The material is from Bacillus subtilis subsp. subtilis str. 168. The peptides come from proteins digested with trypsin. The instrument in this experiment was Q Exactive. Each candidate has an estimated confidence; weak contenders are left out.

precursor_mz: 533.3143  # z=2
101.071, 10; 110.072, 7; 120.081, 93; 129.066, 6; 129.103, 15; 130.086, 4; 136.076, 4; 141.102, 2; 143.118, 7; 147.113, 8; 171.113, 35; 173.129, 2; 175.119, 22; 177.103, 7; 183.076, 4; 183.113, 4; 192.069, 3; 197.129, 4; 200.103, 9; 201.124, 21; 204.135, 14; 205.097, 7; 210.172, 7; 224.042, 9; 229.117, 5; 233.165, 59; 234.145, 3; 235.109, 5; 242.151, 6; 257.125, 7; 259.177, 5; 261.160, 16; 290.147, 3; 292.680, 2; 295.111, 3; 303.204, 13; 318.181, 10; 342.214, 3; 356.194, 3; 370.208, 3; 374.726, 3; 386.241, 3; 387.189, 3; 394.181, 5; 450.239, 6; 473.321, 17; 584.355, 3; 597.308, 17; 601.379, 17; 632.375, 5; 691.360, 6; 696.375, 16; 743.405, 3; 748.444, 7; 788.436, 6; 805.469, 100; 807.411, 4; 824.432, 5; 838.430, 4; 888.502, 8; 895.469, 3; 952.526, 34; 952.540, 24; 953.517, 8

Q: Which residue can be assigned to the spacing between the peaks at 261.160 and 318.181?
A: A gap of 57.021 fits glycine (G), residue mass 57.021.

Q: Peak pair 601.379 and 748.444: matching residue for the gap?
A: Gap of 147.065 observed, consistent with residue mass 147.068 for phenylalanine (F).

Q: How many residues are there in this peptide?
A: Length: 9 residues.

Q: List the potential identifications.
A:
#1 IFGFQGLKR - confident

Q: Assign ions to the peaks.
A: immonium Q at 101.071; immonium F at 120.081; GL-CO internal at 143.118; GL internal at 171.113; y1 at 175.119; FG-CO internal at 177.103; FG internal at 205.097; a2 at 233.165; b2 at 261.160; y5-NH3(2+) at 292.680; b3 at 318.181; y6(2+) at 374.726; y4 at 473.321; y5-NH3 at 584.355; y5 at 601.379; y6 at 748.444; y7-NH3 at 788.436; y7 at 805.469; y8 at 952.540